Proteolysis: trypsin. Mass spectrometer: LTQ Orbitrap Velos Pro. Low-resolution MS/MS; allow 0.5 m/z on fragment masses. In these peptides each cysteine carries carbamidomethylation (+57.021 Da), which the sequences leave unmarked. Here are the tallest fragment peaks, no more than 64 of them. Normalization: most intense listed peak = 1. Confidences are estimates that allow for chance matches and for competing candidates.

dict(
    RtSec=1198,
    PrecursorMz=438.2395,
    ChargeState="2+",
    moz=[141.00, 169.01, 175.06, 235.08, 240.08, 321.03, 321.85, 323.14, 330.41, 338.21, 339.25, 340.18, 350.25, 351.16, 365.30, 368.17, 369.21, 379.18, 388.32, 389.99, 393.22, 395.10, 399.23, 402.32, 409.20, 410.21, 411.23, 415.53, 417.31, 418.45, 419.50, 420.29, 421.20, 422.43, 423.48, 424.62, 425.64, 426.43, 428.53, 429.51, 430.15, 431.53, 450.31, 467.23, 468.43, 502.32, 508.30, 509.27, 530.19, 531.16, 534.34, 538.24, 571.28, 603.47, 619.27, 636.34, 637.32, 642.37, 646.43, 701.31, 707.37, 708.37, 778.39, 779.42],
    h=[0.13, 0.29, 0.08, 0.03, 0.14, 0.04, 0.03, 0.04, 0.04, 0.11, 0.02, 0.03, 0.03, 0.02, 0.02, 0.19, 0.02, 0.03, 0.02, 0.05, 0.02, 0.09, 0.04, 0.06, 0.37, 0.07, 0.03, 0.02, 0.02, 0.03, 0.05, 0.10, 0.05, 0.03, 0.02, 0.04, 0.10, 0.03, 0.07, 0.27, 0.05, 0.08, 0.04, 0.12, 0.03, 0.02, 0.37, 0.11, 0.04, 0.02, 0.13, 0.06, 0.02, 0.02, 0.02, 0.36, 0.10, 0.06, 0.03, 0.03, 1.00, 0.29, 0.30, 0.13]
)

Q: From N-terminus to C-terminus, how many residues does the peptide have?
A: It contains 8 residues.

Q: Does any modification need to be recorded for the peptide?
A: None to report.

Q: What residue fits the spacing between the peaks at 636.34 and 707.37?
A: Between the peaks lies a gap of 71.03, matching alanine (A), for which the residue mass is 71.04.

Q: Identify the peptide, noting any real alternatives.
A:
1. PAAQVAYR (confidence 0.99)

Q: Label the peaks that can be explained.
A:
y6	707.37
y3	409.20
y4	508.30
y5	636.34
y7	778.39
y6 isotope	708.37
b2	169.01
parent-18^2+	429.51
b4	368.17
b3	240.08
a2	141.00
y7 isotope	779.42
b5	467.23
y4 isotope	509.27
y2	338.21
y5 isotope	637.32
y1	175.06
y3 isotope	410.21
b6	538.24
b5-17	450.31
b5 isotope	468.43
b4-18	350.25
a4	340.18
b7	701.31
b4 isotope	369.21
y5-17	619.27

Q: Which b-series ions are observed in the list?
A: b2, b3, b4, b5, b6 and b7.

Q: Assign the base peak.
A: m/z 707.37 represents y6, namely the last 6 residues (AQVAYR), charge 1+.

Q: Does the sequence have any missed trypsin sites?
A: None.